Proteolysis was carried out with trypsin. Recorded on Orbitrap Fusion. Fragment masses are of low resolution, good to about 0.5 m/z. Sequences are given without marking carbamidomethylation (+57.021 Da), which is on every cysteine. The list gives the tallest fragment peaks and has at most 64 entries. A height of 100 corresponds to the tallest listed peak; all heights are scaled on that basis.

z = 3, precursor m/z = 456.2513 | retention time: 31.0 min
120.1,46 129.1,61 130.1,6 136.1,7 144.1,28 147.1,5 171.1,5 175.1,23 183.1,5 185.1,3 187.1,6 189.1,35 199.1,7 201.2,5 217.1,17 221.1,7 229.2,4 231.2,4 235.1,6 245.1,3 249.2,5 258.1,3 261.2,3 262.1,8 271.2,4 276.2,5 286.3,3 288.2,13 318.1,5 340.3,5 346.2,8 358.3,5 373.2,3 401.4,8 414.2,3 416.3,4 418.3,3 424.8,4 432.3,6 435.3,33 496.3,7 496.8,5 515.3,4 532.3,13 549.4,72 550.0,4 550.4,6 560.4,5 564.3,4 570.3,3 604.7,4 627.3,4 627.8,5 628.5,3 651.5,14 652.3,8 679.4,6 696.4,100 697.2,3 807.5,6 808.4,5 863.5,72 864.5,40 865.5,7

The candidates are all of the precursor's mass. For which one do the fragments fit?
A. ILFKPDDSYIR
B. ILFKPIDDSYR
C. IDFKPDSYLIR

C (IDFKPDSYLIR).

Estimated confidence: 99%
Labelled peaks: 120.1 = imm F | 136.1 = imm Y | 175.1 = y1 | 229.2 = b2 | 271.2 = y2-NH3 | 288.2 = y2 | 401.4 = y3 | 432.3 = y7 2+ | 496.3 = y8 2+ | 627.3 = y10 2+ | 651.5 = y5 | 863.5 = y7 | 864.5 = y7 isotope